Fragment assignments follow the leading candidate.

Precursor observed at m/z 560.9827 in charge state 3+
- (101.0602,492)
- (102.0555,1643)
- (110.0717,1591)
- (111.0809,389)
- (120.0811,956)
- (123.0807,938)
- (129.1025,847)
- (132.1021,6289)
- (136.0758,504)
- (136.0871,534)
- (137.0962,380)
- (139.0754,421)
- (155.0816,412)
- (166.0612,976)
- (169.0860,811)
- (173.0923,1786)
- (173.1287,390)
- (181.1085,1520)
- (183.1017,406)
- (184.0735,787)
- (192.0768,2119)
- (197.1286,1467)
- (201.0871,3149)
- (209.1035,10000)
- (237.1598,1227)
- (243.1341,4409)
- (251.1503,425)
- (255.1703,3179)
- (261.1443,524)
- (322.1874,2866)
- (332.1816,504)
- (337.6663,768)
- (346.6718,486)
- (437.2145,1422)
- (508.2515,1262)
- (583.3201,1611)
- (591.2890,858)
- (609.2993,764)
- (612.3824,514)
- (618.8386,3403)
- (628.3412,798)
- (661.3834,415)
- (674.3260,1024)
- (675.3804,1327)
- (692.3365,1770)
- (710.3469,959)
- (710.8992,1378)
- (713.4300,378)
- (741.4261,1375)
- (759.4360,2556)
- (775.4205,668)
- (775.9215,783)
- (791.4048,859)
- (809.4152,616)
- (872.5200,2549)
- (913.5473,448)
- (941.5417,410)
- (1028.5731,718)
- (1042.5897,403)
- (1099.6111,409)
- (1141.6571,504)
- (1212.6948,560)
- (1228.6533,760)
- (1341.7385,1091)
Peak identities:
ion	m/z
b2	209.10
y1	132.10
y2-H2O	243.13
b12(2+)	618.84
int. AE	201.09
b3	322.19
y7	759.44
y8	872.52
int. AT	173.09
b7-H2O	692.34
immonium E	102.06
b11(2+)	583.32
immonium H	110.07
a2	181.11
b4	437.21
b14(2+)	710.90
y7-H2O	741.43
b13(2+)	675.38
b5	508.25
y13-H2O	1341.74
b7	710.35
b8-H2O	791.40
b6-H2O	591.29
b15(2+) 13C	775.92
b6	609.30
b15(2+)	775.42
b8	809.42
y2	261.14
y3	332.18
b7-H2O(2+)	346.67
int. HL	251.15
int. AT-H2O	155.08
Sequence: AHLDATTVLSRAIAEL
Est. probability: 99%
Other candidates: n/a
Modifications: none | Error: +3.3 ppm | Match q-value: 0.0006 | From protein: ATP synthase F(1) complex catalytic subunit beta, mitochondrial (Atp5f1b, P56480) | Residues: 377-392 | Taxon: Mus musculus

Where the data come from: The sample is from Mus musculus. The sample: material: brain; strain: C57BL/KS; genotype: Lepr db/+; health: lean control; time: age 15 weeks. Enzyme field: none; sample not digested. The peptide ions were fragmented by HCD.